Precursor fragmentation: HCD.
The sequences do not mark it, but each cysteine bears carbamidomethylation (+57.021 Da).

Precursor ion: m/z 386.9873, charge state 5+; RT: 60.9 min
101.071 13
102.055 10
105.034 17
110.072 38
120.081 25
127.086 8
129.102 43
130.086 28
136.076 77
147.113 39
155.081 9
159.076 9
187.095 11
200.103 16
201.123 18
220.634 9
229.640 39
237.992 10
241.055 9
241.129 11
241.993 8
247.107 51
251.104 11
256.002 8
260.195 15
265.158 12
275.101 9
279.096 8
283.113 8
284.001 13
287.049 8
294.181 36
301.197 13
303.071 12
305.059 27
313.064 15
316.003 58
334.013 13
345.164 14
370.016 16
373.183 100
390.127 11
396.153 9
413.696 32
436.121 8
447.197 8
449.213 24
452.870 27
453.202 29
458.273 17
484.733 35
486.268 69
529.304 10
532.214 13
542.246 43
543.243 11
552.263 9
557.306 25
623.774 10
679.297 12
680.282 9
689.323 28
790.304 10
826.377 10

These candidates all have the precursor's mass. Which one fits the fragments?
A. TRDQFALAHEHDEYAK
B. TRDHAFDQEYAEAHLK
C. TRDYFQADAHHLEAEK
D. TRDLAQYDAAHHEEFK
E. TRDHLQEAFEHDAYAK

Candidate D: TRDLAQYDAAHHEEFK. A count of matched b and y ions gives 3 for A, 4 for B, 3 for C, 15 for D and 3 for E.

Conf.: very strong
What each peak is:
373.183	b(3)
136.076	Imm-Y
486.268	b(4)
542.246	y(9) 2+
129.102	y(1)-H2O
147.113	y(1)
110.072	Imm-H
294.181	y(2)
484.733	y(8) 2+
413.696	y(6) 2+
689.323	y(5)
130.086	y(1)-NH3
120.081	Imm-F
557.306	b(5)
449.213	y(7) 2+
458.273	a(4)
200.103	internal-AQ
345.164	y(5) 2+
101.071	Imm-Q
679.297	y(11)-NH3 2+
251.104	internal-YD-CO
187.095	b(3) 2+
241.129	b(2)-NH3
623.774	y(10) 2+
102.055	Imm-E
826.377	y(6)
396.153	internal-HEE
552.263	y(4)
279.096	internal-YD